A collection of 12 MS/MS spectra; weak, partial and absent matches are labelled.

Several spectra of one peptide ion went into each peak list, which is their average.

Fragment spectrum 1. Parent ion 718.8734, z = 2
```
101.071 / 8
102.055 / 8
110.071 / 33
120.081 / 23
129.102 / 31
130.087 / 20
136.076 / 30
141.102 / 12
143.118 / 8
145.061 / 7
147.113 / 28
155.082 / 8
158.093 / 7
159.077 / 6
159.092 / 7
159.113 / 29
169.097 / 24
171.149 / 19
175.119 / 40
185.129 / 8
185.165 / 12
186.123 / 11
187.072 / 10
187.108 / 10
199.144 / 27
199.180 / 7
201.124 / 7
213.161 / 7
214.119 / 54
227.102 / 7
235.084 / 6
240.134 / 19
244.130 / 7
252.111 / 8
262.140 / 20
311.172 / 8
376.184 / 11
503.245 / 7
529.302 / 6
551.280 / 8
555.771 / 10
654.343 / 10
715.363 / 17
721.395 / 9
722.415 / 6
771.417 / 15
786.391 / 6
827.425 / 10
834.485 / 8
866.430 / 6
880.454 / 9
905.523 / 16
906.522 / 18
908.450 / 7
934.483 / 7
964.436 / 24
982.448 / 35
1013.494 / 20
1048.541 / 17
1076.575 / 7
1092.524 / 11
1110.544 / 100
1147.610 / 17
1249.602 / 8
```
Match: GGVIPGEYIPAVDK and a sodium ion in place of a proton (+21.982 Da), position not fixed by the fragments
Conf.: 90%
Organism: Escherichia coli
Annotation:
m/z 147.113: y1
m/z 551.280: y5
m/z 827.425: y7
m/z 1013.494: y9
m/z 1110.544: y10
m/z 555.771: y10++
m/z 214.119: b3
m/z 129.102: y1-H2O
m/z 130.087: y1-NH3
m/z 1092.524: y10-H2O
m/z 186.123: a3
m/z 503.245: int EYIP
m/z 102.055: imm E
m/z 136.076: imm Y

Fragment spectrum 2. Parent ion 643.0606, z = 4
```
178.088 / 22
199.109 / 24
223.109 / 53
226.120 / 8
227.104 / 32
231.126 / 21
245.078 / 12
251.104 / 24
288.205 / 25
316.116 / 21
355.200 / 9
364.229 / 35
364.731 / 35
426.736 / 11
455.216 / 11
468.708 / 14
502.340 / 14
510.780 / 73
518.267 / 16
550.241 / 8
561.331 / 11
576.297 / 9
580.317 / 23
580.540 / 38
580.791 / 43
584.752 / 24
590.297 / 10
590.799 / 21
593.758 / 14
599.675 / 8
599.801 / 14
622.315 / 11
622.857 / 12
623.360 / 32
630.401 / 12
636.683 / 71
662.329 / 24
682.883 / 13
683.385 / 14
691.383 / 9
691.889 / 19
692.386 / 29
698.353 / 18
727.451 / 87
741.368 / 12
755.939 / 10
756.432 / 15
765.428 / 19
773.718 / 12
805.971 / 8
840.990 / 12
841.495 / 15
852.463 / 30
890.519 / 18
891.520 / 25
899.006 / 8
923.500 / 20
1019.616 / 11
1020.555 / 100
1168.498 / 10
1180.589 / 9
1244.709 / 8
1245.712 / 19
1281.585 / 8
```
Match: YSPELDSHEQYSLPASGKYELR
Conf.: 99%
Modifications: none
Annotation:
m/z 288.205: y2
m/z 580.317: y4
m/z 765.428: y6
m/z 852.463: y7
m/z 426.736: y7++
m/z 923.500: y8
m/z 1020.555: y9
m/z 510.780: y9++
m/z 622.315: y16+++
m/z 698.353: y18+++
m/z 741.368: y19+++
m/z 773.718: y20+++
m/z 580.540: y20++++
m/z 251.104: b2
m/z 593.758: b10++
m/z 691.383: y5-NH3
m/z 1168.498: b10-H2O
m/z 584.752: b10-H2O++
m/z 223.109: a2
m/z 455.216: int PELD
m/z 580.791: y20++++ 13C

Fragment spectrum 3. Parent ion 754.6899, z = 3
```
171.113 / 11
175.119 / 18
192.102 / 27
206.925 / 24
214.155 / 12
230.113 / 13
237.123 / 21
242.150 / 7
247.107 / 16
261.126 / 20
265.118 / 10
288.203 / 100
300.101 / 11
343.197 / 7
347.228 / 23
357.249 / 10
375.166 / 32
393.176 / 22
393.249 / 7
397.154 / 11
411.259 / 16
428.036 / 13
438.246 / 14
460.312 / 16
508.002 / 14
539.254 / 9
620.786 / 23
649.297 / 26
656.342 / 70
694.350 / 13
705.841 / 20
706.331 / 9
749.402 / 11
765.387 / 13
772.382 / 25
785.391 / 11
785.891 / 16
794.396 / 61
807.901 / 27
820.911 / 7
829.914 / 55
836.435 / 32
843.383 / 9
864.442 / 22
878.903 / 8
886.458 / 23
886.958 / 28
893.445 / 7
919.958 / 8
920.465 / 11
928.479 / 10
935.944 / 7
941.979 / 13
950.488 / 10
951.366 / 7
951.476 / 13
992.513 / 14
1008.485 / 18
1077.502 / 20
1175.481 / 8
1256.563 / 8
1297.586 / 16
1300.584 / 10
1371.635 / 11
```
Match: YTQIAPTS(ph)RGDVQAYQDIR
Conf.: 55%
Lower-ranked matches: YTQIAPT(ph)SRGDVQAYQDIR (40%)
Organism: Escherichia coli
Annotation (first sequence):
m/z 175.119: y1
m/z 288.203: y2
m/z 694.350: y5
m/z 765.387: y6
m/z 893.445: y7
m/z 992.513: y8
m/z 843.383: y14++
m/z 878.903: y15++
m/z 265.118: b2
m/z 393.176: b3
m/z 794.396: y14-H3PO4++
m/z 829.914: y15-H3PO4++
m/z 886.458: y16-H3PO4++
m/z 950.488: y17-H3PO4++
m/z 247.107: b2-H2O
m/z 375.166: b3-H2O
m/z 656.342: b6-H2O
m/z 237.123: a2
m/z 214.155: int QI-CO
m/z 230.113: int TQ
m/z 242.150: int QI
m/z 343.197: int TQI
m/z 886.958: y16-H3PO4++ 13C

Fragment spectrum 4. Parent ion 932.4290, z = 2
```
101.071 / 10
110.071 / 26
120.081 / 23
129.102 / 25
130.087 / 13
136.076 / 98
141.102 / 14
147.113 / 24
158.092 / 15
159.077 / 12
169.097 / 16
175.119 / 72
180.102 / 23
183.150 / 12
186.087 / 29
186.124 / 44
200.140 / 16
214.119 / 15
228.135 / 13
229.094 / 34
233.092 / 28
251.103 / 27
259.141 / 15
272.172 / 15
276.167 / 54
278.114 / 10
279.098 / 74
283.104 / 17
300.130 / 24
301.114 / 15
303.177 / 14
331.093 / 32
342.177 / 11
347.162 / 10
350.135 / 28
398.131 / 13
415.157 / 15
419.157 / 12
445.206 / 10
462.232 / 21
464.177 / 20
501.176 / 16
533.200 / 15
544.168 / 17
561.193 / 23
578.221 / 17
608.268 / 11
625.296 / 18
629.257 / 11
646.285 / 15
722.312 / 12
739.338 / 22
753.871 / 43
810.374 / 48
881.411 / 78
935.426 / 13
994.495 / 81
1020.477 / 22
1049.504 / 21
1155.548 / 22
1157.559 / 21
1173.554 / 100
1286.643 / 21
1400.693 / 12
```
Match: YDANNIY(ox)LAANYGETR
Conf.: 99%
Modifications: oxidation on Y7; Organism: Escherichia coli
Annotation:
m/z 175.119: y1
m/z 276.167: y2
m/z 462.232: y4
m/z 625.296: y5
m/z 739.338: y6
m/z 810.374: y7
m/z 881.411: y8
m/z 994.495: y9
m/z 1173.554: y10
m/z 1286.643: y11
m/z 1400.693: y12
m/z 279.098: b2
m/z 350.135: b3
m/z 464.177: b4
m/z 578.221: b5
m/z 158.092: y1-NH3
m/z 259.141: y2-NH3
m/z 445.206: y4-NH3
m/z 608.268: y5-NH3
m/z 722.312: y6-NH3
m/z 1155.548: y10-H2O
m/z 561.193: b5-NH3
m/z 251.103: a2
m/z 186.087: int AN
m/z 200.140: int NI-CO
m/z 228.135: int NI
m/z 229.094: int NN
m/z 278.114: int NY
m/z 300.130: int ANN
m/z 301.114: int DAN
m/z 342.177: int NNI
m/z 415.157: int DANN
m/z 136.076: imm Y

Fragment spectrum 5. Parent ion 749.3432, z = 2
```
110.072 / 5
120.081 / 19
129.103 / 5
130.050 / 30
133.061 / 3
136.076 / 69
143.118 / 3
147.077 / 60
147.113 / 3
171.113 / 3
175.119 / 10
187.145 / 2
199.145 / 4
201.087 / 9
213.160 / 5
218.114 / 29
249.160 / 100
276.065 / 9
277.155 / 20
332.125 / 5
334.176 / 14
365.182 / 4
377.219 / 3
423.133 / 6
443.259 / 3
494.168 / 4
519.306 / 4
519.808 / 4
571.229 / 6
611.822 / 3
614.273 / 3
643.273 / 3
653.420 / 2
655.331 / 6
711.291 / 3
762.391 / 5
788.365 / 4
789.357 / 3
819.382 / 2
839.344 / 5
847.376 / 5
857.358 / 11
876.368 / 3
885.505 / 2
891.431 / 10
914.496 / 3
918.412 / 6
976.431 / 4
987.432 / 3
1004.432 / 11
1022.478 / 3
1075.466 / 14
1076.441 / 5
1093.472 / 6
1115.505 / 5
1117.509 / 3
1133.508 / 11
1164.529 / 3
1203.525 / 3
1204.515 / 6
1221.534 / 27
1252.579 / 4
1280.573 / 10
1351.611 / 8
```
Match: YIGASSMHASQFAQ
Conf.: 99%
Modifications: none; Organism: Escherichia coli
Annotation:
m/z 147.077: y1
m/z 218.114: y2
m/z 365.182: y3
m/z 788.365: y7
m/z 1093.472: y10
m/z 1221.534: y12
m/z 277.155: b2
m/z 334.176: b3
m/z 847.376: b8
m/z 918.412: b9
m/z 1133.508: b11
m/z 1280.573: b12
m/z 1351.611: b13
m/z 130.050: y1-NH3
m/z 201.087: y2-NH3
m/z 1075.466: y10-H2O
m/z 1076.441: y10-NH3
m/z 1203.525: y12-H2O
m/z 1204.515: y12-NH3
m/z 987.432: b10-H2O
m/z 249.160: a2
m/z 819.382: a8
m/z 1252.579: a12
m/z 143.118: int IG-CO
m/z 171.113: int IG
m/z 110.072: imm H
m/z 120.081: imm F
m/z 136.076: imm Y
m/z 789.357: y7 13C

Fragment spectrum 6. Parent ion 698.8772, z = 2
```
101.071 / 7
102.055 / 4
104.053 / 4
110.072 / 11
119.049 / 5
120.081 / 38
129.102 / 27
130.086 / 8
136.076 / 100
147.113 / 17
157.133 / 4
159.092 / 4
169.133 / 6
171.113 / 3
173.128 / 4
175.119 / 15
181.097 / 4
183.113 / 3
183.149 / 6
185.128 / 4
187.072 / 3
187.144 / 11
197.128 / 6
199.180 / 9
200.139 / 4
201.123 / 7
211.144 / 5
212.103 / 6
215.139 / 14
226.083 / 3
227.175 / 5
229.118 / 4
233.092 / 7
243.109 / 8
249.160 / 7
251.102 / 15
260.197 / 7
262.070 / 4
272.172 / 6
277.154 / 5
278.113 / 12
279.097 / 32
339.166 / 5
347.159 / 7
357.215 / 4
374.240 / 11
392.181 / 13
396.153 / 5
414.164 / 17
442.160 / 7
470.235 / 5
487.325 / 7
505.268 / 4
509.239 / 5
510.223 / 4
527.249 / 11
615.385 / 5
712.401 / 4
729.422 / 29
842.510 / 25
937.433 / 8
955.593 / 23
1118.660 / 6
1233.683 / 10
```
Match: YN(deam)YLINQLNIK
Conf.: 99%
Modifications: deamidation on N2; Organism: Escherichia coli
Annotation:
m/z 147.113: y1
m/z 260.197: y2
m/z 374.240: y3
m/z 487.325: y4
m/z 615.385: y5
m/z 729.422: y6
m/z 842.510: y7
m/z 955.593: y8
m/z 1118.660: y9
m/z 1233.683: y10
m/z 279.097: b2
m/z 442.160: b3
m/z 129.102: y1-H2O
m/z 130.086: y1-NH3
m/z 357.215: y3-NH3
m/z 712.401: y6-NH3
m/z 262.070: b2-NH3
m/z 251.102: a2
m/z 414.164: a3
m/z 199.180: int LI-CO
m/z 227.175: int LI
m/z 243.109: int NQ
m/z 249.160: int YL-CO
m/z 277.154: int YL
m/z 392.181: int N(deam)YL
m/z 470.235: int NQLN
m/z 505.268: int N(deam)YLI
m/z 101.071: imm Q
m/z 136.076: imm Y

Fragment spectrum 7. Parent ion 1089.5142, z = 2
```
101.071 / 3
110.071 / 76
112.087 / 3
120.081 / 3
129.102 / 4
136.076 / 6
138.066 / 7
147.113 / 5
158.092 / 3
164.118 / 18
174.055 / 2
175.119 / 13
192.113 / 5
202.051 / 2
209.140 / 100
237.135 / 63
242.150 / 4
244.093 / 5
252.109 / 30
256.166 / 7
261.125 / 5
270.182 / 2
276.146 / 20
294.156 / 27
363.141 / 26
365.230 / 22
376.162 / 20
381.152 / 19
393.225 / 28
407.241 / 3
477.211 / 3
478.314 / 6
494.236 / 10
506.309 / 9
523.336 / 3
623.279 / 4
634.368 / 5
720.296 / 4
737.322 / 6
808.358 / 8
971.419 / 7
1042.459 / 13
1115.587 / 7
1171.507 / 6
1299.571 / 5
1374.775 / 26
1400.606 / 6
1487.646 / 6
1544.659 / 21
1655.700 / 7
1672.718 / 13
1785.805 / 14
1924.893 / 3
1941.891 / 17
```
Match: HVGVLQGSTQEAYANETW(diox)R
Conf.: 99%
Modifications: dioxidation on W18; Organism: Escherichia coli
Annotation:
m/z 175.119: y1
m/z 494.236: y3
m/z 623.279: y4
m/z 737.322: y5
m/z 808.358: y6
m/z 971.419: y7
m/z 1042.459: y8
m/z 1171.507: y9
m/z 1299.571: y10
m/z 1400.606: y11
m/z 1487.646: y12
m/z 1544.659: y13
m/z 1672.718: y14
m/z 1941.891: y17
m/z 237.135: b2
m/z 294.156: b3
m/z 393.225: b4
m/z 506.309: b5
m/z 634.368: b6
m/z 158.092: y1-NH3
m/z 376.162: y2-NH3
m/z 477.211: y3-NH3
m/z 720.296: y5-NH3
m/z 1655.700: y14-NH3
m/z 276.146: b3-H2O
m/z 209.140: a2
m/z 365.230: a4
m/z 478.314: a5
m/z 242.150: int LQ
m/z 244.093: int NE
m/z 256.166: int VGV
m/z 270.182: int GVL
m/z 101.071: imm Q
m/z 110.071: imm H
m/z 112.087: imm R-NH3
m/z 136.076: imm Y

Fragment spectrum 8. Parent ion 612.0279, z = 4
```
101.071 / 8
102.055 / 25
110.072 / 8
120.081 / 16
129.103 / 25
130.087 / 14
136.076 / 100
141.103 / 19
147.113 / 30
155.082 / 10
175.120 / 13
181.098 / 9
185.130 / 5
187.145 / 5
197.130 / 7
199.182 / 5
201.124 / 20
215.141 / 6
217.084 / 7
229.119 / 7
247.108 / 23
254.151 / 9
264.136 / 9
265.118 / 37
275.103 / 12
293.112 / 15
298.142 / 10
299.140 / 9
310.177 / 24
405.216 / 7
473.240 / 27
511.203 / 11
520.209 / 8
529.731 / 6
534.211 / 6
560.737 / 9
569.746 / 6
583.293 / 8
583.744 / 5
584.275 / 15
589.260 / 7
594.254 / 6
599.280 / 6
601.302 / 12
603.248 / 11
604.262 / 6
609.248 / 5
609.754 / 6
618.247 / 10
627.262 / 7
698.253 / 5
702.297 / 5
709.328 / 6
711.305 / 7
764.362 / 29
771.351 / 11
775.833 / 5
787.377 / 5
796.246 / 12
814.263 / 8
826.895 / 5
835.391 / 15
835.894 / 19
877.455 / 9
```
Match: EYAPAEDPGVVSVSEIYQYYK + a potassium ion in place of a proton (+37.956 Da) (site open)
Conf.: 90%
Organism: Escherichia coli
Annotation:
m/z 147.113: y1
m/z 310.177: y2
m/z 473.240: y3
m/z 601.302: y4
m/z 764.362: y5
m/z 877.455: y6
m/z 835.391: y14++
m/z 293.112: b2
m/z 129.103: y1-H2O
m/z 130.087: y1-NH3
m/z 583.293: y4-H2O
m/z 584.275: y4-NH3
m/z 826.895: y14-NH3++
m/z 275.103: b2-H2O
m/z 102.055: a1
m/z 265.118: a2
m/z 155.082: int PG
m/z 254.151: int PGV
m/z 298.142: int PAE
m/z 405.216: int IYQ
m/z 101.071: imm Q
m/z 136.076: imm Y
m/z 835.894: y14++ 13C

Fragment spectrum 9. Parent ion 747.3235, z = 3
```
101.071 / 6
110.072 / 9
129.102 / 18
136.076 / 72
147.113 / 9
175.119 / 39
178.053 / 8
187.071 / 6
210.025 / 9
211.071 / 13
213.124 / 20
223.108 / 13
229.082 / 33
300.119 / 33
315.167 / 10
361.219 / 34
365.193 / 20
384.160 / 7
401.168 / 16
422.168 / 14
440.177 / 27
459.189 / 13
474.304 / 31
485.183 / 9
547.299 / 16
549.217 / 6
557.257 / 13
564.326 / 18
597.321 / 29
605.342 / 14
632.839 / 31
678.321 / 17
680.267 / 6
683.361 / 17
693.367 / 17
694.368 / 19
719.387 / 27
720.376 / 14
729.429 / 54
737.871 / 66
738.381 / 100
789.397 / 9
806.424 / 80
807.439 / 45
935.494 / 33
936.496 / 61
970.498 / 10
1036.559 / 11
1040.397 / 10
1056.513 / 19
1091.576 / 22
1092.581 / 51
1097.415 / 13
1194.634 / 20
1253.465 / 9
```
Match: YTHYDSSDAGSSYSNMISVR
Conf.: 99%
Modifications: none
Annotation:
m/z 175.119: y1
m/z 361.219: y3
m/z 474.304: y4
m/z 605.342: y5
m/z 719.387: y6
m/z 806.424: y7
m/z 1056.513: y9
m/z 680.267: b5
m/z 485.183: b8++
m/z 1040.397: b9
m/z 1097.415: b10
m/z 549.217: b10++
m/z 789.397: y7-NH3
m/z 1253.465: b12-H2O
m/z 110.072: imm H
m/z 136.076: imm Y
m/z 807.439: y7 13C

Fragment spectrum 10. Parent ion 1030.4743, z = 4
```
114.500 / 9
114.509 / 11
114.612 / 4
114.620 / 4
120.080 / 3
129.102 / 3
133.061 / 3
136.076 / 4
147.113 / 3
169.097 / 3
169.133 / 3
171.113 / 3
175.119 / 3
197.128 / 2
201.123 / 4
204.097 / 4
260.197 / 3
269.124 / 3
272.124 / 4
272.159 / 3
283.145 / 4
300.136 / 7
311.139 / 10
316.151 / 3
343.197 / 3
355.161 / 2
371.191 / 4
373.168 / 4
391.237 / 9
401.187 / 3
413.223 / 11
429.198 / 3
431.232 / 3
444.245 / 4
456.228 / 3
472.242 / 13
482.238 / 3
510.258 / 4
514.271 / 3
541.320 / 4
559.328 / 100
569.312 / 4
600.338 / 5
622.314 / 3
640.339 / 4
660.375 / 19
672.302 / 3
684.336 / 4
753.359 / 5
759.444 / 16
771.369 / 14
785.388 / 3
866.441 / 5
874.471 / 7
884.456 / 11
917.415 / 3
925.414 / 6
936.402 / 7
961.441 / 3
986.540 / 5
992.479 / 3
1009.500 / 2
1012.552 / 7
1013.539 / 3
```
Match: YFVPDVLETC(cam)QLSMGLTELAPGN(deam)LWN(deam)TMPC(cam)HTHER
Conf.: 35%
Lower-ranked matches: YFVPDVLETC(cam)Q(deam)LSMGLTELAPGN(deam)LWNTMPC(cam)HTHER (15%); YFVPDVLETC(cam)Q(deam)LSMGLTELAPGNLWN(deam)TMPC(cam)HTHER (10%); something unlisted (40%)
Annotation (first sequence):
m/z 175.119: y1
m/z 936.402: y7
m/z 311.139: b2
m/z 917.415: y15-H2O++
m/z 283.145: a2
m/z 120.080: imm F
m/z 136.076: imm Y

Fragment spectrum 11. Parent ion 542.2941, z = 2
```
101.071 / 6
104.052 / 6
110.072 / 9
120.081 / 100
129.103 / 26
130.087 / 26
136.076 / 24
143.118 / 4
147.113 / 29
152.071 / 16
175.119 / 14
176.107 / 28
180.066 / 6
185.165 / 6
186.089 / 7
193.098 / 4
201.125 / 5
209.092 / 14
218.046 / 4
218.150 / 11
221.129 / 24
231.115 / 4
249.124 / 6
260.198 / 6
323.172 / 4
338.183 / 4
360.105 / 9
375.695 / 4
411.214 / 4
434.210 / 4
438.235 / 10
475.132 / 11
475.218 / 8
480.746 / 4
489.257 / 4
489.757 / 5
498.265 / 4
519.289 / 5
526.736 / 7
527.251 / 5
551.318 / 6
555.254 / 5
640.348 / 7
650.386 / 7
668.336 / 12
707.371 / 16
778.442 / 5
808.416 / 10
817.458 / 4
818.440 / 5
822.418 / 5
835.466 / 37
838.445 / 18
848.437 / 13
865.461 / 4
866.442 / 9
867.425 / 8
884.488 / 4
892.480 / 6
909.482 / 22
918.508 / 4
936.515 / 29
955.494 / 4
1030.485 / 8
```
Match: FTGQVLPTAK plus a sodium ion in place of a proton (+21.982 Da), site not determined
Conf.: 99%
Organism: Escherichia coli
Annotation:
m/z 438.235: y4
m/z 551.318: y5
m/z 650.386: y6
m/z 778.442: y7
m/z 835.466: y8
m/z 936.515: y9
m/z 249.124: b2
m/z 434.210: b4
m/z 152.071: y1-NH3
m/z 323.172: y3-H2O
m/z 817.458: y8-H2O
m/z 818.440: y8-NH3
m/z 918.508: y9-H2O
m/z 231.115: b2-H2O
m/z 221.129: a2
m/z 101.071: imm Q
m/z 120.081: imm F

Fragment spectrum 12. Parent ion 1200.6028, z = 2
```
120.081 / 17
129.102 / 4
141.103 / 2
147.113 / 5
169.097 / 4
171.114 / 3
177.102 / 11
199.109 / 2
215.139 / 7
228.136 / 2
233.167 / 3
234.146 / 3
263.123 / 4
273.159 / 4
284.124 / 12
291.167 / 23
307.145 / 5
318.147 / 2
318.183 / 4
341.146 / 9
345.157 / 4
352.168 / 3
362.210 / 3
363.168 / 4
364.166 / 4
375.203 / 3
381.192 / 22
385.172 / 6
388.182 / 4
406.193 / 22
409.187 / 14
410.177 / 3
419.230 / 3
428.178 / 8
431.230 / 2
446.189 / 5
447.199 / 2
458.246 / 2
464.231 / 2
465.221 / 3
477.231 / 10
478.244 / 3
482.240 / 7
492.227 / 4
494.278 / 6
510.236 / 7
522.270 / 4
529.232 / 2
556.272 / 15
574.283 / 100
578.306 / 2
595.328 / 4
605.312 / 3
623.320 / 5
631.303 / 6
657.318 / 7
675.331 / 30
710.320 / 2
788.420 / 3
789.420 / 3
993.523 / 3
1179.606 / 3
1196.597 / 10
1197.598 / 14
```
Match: GQVKWFNESKGFGFITPADGSK
Conf.: 90%
Modifications: none; Organism: Escherichia coli
Annotation:
m/z 147.113: y1
m/z 234.146: y2
m/z 291.167: y3
m/z 406.193: y4
m/z 477.231: y5
m/z 574.283: y6
m/z 675.331: y7
m/z 788.420: y8
m/z 1196.597: y12
m/z 129.102: y1-H2O
m/z 273.159: y3-H2O
m/z 388.182: y4-H2O
m/z 556.272: y6-H2O
m/z 657.318: y7-H2O
m/z 141.103: int PA-CO
m/z 169.097: int PA
m/z 171.114: int TP-CO
m/z 199.109: int TP
m/z 215.139: int IT
m/z 228.136: int QV
m/z 284.124: int PAD
m/z 318.183: int GFI
m/z 341.146: int PADG
m/z 352.168: int FGF
m/z 362.210: int FIT
m/z 385.172: int TPAD
m/z 409.187: int GFGF
m/z 419.230: int GFIT
m/z 428.178: int PADGS
m/z 120.081: imm F
m/z 1197.598: y12 13C

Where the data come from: Origin (species): Escherichia coli. Fragmentation was done with HCD.